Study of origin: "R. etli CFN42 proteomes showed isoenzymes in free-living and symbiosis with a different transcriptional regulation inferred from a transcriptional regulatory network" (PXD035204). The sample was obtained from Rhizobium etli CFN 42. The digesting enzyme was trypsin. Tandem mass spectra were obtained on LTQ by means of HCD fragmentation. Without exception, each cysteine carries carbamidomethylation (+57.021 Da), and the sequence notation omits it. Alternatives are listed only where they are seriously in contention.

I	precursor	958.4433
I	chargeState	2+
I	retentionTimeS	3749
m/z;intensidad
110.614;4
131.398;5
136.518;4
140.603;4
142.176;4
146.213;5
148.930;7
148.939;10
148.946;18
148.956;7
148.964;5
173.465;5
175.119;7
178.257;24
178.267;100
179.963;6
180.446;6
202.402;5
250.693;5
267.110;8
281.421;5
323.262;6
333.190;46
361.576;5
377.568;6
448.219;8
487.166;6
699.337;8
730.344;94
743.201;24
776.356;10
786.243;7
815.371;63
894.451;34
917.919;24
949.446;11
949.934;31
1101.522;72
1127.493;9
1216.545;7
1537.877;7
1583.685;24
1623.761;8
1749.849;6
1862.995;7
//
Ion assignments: 175.119 y1 +R | 333.190 y3 +SA | 448.219 y4 +D | 776.356 y7 +QAE | 1101.522 y10 +PVE | 1216.545 y11 +D | 730.344 y13(2+) +SR | 815.371 b8 | 1583.685 b15 | 949.446 precursor-18(2+) | 949.934 precursor-17(2+)
Plausible peptides:
1. GQGVDSRDPVEQAEDSAR - 90%
Calculated mass: 1914.8668 Da | Error: +2.8 ppm | Explained intensity: 49% | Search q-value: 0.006 | Measured neutral mass: 1914.872 Da